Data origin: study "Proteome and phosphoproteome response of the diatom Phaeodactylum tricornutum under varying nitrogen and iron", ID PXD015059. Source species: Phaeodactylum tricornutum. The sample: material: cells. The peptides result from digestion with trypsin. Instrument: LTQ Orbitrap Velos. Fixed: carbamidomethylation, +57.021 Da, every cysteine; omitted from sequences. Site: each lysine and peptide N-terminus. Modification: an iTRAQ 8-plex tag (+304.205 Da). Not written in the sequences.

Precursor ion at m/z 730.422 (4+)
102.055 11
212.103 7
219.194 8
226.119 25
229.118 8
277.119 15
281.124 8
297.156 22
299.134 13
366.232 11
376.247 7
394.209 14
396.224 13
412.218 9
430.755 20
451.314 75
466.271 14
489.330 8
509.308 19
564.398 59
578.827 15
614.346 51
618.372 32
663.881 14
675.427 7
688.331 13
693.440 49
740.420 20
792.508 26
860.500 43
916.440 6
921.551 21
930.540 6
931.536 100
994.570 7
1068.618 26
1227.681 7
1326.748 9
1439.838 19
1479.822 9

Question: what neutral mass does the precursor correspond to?
2917.659 Da. Working: subtract the proton mass 1.00728 from the m/z, then multiply by 4.

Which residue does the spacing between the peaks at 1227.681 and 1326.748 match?
Taking the difference yields 99.067, in agreement with valine (V), residue mass 99.068.

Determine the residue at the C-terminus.
Lysine (K)

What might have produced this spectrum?
AIEIEAPQAVLPNSIFEVEIK - firm, 99%

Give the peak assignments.
102.06: imm E, 212.10: internal PN, 226.12: internal PQ, 229.12: internal EV, 277.12: internal FE, 281.12: internal PNS-H2O, 297.16: internal APQ, 299.13: internal PNS, 376.25: b1, 396.22: internal PQAV, 412.22: internal LPNS, 451.31: y1, 489.33: b2, 509.31: internal PQAVL, 564.40: y2, 618.37: b3, 675.43: y3-H2O, 693.44: y3, 740.42: y10++, 792.51: y4, 860.50: b5, 921.55: y5, 931.54: b6, 994.57: y15++, 1068.62: y6, 1227.68: b9, 1326.75: b10, 1439.84: b11, 1479.82: y10

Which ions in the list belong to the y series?
y1, y2, y3, y4, y5, y6, y10 and y15.

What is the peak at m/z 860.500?
The peak at m/z 860.500 comes from b5, that is, the first 5 residues (AIEIE), charge 1+.